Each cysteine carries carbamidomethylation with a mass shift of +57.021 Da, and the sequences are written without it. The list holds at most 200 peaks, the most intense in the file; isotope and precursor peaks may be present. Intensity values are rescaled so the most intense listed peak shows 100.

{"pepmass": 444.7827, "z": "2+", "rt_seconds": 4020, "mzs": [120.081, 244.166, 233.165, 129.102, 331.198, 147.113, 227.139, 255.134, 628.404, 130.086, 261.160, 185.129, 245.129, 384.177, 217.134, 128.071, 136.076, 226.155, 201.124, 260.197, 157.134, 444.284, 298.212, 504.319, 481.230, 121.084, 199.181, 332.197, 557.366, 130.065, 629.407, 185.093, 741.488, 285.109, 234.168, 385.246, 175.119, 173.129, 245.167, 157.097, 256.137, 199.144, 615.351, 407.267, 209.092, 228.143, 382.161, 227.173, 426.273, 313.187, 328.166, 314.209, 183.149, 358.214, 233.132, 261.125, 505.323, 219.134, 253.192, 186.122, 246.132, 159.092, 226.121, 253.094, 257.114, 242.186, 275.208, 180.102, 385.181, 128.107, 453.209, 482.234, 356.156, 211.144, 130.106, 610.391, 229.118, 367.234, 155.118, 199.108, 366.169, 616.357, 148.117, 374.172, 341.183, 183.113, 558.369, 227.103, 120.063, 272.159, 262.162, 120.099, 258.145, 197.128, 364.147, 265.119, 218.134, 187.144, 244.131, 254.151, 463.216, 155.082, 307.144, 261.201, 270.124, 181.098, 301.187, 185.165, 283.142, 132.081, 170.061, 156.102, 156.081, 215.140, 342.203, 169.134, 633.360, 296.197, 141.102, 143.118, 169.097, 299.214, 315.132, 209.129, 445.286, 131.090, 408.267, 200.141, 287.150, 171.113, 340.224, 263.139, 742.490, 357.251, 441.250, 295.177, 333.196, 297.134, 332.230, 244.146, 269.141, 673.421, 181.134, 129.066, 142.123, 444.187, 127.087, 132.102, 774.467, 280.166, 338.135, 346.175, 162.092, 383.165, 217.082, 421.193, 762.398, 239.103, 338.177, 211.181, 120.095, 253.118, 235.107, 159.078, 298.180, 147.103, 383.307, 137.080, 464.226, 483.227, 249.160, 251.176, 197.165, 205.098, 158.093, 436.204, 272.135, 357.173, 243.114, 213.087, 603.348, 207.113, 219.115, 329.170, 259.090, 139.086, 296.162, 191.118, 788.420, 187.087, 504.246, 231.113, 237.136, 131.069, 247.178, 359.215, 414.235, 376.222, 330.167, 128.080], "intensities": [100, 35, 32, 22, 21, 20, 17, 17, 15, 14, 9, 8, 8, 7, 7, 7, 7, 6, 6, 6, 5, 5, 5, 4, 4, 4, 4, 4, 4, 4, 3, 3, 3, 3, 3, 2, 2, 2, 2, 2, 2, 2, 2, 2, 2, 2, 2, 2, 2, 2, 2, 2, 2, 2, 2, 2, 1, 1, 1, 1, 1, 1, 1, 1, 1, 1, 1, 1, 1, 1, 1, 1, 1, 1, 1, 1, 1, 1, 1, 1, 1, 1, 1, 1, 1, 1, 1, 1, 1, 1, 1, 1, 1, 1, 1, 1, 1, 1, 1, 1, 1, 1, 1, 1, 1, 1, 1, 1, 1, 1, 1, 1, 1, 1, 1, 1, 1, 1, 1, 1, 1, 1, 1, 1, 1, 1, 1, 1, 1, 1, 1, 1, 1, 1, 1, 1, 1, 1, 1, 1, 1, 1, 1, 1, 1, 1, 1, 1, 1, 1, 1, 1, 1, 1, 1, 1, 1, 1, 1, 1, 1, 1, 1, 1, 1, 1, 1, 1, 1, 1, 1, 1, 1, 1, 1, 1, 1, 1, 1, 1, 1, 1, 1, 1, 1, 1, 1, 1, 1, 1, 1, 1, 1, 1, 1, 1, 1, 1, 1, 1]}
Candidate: FLALISPK (confident)
Mods: none | Formula: C44H73N9O10 | From protein: Lipoprotein (TDE_2188, Q73KM9) | Location: 166-173 | Order not fixed by the main ion series: none
Matched peaks: immonium F = 120.08; immonium F iso1 = 121.08; y1-H2O = 129.10; y1-NH3 = 130.09; y1-H2O iso1 = 130.11; y1-NH3 iso1 = 131.09; y1 = 147.11; y1 iso1 = 148.12; int(SP-CO) = 157.10; int(LA-CO) = 157.13; int(IS-CO) = 173.13; int(IS-H2O) = 183.11; int(SP) = 185.09; int(LA) = 185.13; int(IS) = 201.12; y2-H2O = 226.16; y2-NH3 = 227.14; y2-NH3 iso1 = 228.14; a2 = 233.17; a2 iso1 = 234.17; y2 = 244.17; y2 iso1 = 245.17; b2 = 261.16; b2 iso1 = 262.16; int(LIS-H2O) = 296.20; int(LAL) = 298.21; int(LAL) iso1 = 299.21; y3-H2O = 313.19; int(LIS) = 314.21; y3 = 331.20; int(ALIS) = 385.25; y4-H2O = 426.27; y5 = 557.37; y5 iso1 = 558.37; y6-H2O = 610.39; y6 = 628.40; y6 iso1 = 629.41; y7 = 741.49; y7 iso1 = 742.49

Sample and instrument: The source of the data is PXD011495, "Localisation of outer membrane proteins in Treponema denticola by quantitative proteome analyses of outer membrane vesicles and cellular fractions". The sample was prepared from Treponema denticola ATCC 35405. Conditions of this sample: strain: ATCC 35405. Protein cleavage by trypsin. Spectra from Q Exactive, fragmentation method HCD.